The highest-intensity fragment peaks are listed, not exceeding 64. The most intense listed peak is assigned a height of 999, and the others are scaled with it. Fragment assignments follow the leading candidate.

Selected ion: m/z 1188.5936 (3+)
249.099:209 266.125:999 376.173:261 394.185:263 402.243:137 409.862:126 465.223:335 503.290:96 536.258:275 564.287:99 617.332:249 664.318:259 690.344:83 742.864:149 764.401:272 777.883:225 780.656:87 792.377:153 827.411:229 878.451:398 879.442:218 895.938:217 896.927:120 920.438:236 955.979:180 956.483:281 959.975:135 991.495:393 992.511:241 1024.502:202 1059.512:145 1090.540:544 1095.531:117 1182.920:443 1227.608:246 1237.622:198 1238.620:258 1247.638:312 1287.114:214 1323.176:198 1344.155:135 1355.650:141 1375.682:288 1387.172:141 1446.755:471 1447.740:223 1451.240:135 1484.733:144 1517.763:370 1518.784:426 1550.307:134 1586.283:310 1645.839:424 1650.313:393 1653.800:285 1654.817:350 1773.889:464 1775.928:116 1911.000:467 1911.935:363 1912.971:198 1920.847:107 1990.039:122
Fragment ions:
y3: 402.243
y4: 503.290
y5: 617.332
y6: 764.401
y7: 878.451
y10: 1247.638
y11: 1375.682
y12: 1446.755
y13: 1517.763
y14: 1645.839
y15: 1773.889
y16²⁺: 955.979
y21²⁺: 1237.622
y27²⁺: 1550.307
b2: 266.125
b3: 394.185
b4: 465.223
b5: 536.258
b6: 664.318
b7: 792.377
b8: 920.438
b10: 1090.540
b11: 1227.608
b12: 1355.650
b14²⁺: 777.883
b15: 1653.800
b15²⁺: 827.411
b16²⁺: 895.938
b17²⁺: 959.975
b19²⁺: 1059.512
b23²⁺: 1287.114
b2-NH3: 249.099
b3-H2O: 376.173
precursor-NH3³⁺: 1182.920
y16²⁺+i: 956.483
b15+i: 1654.817
Ranking:
1. HQQAAQQQAVHQQAVHQQAAQQQLNFNTNLR [confident, 99%]
Modifications: none
Molecular formula: C149H235N55O48
Precursor mass error: -1.4 ppm
Explained intensity: 65%
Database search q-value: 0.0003
Organism: Plasmodium falciparum
Stretches of unproven order: H1-Q2, A9-V10, Q13-A14, N29-R31

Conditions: In terms of species, the sample is from Plasmodium falciparum 3D7. Experimental condition: strain: 3D7. Digestion: trypsin. Spectra from Q Exactive HF-X, fragmentation method HCD.